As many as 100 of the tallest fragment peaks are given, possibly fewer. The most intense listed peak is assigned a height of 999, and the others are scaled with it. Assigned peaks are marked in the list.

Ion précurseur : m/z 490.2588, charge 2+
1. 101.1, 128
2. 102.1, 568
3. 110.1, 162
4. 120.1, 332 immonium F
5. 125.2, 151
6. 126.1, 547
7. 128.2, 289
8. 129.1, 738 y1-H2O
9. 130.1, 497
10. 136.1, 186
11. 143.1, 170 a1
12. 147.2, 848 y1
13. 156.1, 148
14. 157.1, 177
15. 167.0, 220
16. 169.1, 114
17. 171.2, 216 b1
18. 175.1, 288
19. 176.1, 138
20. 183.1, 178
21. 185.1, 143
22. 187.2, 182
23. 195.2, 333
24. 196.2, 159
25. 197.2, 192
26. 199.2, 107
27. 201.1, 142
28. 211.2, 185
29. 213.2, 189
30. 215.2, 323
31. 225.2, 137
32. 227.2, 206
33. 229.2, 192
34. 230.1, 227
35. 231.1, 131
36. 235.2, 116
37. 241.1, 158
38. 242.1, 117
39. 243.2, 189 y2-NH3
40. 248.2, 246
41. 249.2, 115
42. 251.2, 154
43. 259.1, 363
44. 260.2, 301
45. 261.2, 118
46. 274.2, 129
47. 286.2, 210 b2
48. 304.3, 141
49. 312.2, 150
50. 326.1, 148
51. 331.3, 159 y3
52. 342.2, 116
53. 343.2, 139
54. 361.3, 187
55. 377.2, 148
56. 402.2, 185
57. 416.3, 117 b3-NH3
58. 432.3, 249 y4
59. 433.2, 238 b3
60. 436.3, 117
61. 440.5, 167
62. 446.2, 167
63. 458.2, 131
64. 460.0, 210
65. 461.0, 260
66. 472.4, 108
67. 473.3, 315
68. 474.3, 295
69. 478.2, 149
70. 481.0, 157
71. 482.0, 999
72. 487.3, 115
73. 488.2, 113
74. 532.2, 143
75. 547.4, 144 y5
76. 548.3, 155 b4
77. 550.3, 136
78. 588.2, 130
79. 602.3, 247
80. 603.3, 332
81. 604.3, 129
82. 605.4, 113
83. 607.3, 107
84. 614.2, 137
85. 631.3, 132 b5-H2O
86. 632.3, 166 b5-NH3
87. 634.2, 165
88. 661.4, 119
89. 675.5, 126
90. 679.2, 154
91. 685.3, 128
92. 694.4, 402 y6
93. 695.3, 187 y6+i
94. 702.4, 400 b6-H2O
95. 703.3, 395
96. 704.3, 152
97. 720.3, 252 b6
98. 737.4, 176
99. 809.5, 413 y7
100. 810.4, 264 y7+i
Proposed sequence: [+42.0106]-KDFDTALK
Posterior probability: 90%
PTMs: acetylation on the N-terminus; Formula: C44H70N10O15; Calculated mass: 978.5022 Da; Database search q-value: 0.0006; Protein match: Stress-induced-phosphoprotein 1 (STIP1, P31948); Location: 239-246; Observed mass: 978.503 Da; Residues the ladder does not order: none

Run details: The study's record names Homo sapiens and Mus musculus. Experimental condition: extract: in-gel tryptic digest. Proteolytic enzyme: trypsin. Spectra from Orbitrap Fusion Lumos, fragmentation method HCD. Expect fragment mass errors of up to 0.5 m/z.